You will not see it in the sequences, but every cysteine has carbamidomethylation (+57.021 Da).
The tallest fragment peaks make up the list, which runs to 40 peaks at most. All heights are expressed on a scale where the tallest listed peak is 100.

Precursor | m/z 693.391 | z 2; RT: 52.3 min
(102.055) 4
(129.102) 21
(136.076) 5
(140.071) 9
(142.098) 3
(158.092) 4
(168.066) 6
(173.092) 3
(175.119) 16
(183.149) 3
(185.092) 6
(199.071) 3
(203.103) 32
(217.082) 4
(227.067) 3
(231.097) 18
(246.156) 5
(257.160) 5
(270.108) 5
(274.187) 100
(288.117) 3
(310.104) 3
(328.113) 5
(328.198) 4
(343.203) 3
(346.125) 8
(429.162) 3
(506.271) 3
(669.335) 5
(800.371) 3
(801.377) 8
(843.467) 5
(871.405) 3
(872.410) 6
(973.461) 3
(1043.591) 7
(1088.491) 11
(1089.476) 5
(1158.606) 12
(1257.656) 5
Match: KVDSLNQLLEAR, 99%
Modified residues: none | Formula: C59H104N18O20 | Calculated monoisotopic mass: 1384.7674 Da | Matched intensity: 17% | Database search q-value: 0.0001 | Residues whose order the peaks leave open: S4-L5, N6-E10
Peak identities: immonium E at 102.055; y_1-NH3 at 158.092; y_1 at 175.119; y_2 at 246.156; b_3 at 343.203; y_7 at 843.467; y_9 at 1043.591; y_10 at 1158.606; y_11 at 1257.656

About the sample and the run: The peptides result from digestion with trypsin. The instrument in this experiment was Q Exactive; ions were fragmented by HCD.